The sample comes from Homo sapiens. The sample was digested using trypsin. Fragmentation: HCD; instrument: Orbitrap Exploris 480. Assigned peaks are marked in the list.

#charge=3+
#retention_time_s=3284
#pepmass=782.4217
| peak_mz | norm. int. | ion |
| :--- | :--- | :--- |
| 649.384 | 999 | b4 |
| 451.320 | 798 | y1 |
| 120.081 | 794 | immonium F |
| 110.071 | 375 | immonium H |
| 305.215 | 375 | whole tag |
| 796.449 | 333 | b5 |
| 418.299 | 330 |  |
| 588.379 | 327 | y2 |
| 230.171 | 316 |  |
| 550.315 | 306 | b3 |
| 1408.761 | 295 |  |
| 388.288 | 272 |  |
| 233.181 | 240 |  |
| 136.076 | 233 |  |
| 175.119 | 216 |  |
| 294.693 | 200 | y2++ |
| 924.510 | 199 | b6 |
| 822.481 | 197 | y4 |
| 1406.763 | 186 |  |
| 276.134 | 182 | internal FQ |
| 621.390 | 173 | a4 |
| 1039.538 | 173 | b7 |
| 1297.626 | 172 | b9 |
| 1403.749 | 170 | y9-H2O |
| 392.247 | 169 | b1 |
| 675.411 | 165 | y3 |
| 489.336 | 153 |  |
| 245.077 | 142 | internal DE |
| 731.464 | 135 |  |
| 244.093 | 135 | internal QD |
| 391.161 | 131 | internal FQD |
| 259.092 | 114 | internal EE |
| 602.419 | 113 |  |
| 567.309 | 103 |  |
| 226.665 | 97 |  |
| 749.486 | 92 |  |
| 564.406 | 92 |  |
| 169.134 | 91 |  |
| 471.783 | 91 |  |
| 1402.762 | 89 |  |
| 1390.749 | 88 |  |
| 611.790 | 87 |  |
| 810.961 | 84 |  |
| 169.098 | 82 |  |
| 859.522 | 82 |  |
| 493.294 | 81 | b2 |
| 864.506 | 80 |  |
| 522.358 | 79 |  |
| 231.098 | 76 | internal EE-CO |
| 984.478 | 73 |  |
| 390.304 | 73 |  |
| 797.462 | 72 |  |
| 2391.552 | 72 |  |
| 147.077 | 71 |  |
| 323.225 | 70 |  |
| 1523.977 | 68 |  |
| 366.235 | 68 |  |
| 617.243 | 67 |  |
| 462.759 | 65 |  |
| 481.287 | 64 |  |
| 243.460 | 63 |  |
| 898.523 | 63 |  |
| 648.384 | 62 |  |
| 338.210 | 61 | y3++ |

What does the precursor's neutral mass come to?
2344.243 Da, where the mass equals 3 times (m/z − 1.00728).

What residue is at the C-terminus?
Lysine, i.e. K.

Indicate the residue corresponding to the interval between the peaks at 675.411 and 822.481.
Subtraction gives 147.070, which matches the residue mass of phenylalanine (F) (147.068).

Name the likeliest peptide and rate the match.
[TMTpro]-STGVFQDEELLFSHK[TMTpro], probability 99%

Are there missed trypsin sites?
There are none.

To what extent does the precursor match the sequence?
The error is -5.4 ppm relative to the theoretical m/z of 782.4259.

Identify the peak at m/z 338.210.
That peak, m/z 338.210, is y3++: the last 3 residues (SHK), charge 2+.